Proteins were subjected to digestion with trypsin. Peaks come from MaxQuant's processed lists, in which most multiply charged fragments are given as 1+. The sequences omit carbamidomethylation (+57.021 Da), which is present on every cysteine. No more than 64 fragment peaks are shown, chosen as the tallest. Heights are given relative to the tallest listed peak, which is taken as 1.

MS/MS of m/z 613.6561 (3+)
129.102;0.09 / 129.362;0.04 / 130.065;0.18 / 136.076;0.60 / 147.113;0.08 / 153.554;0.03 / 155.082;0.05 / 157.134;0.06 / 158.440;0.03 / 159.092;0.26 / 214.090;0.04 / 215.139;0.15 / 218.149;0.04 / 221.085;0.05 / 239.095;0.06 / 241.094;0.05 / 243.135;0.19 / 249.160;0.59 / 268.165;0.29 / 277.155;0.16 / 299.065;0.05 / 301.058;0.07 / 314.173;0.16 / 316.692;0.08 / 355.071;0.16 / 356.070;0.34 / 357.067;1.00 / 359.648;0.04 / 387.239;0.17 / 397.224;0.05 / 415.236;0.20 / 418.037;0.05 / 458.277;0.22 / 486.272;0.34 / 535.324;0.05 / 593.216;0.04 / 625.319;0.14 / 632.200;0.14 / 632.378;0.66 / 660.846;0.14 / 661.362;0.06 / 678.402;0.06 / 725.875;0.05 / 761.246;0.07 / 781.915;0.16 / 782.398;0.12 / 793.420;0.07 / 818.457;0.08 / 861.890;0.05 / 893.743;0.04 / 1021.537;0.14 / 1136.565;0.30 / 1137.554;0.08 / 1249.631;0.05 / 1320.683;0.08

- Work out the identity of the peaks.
  129.10 y1-H2O | 136.08 Y immonium | 147.11 y1 | 249.16 a2 | 277.16 b2 | 314.17 internal-LEA | 625.32 y10^2 | 660.85 y11^2 | 661.36 y5-NH3 | 678.40 y5 | 781.92 y13^2 | 793.42 y6 | 1021.54 y8 | 1136.57 y9 | 1249.63 y10 | 1320.68 y11

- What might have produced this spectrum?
  YLLEALDDLDQQFKK
Estimated confidence: 0.99

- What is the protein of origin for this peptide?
  Cryptochrome-1 (LOC113494751, A0A7E5VKZ5, Trichoplusia ni), residues 55 to 69.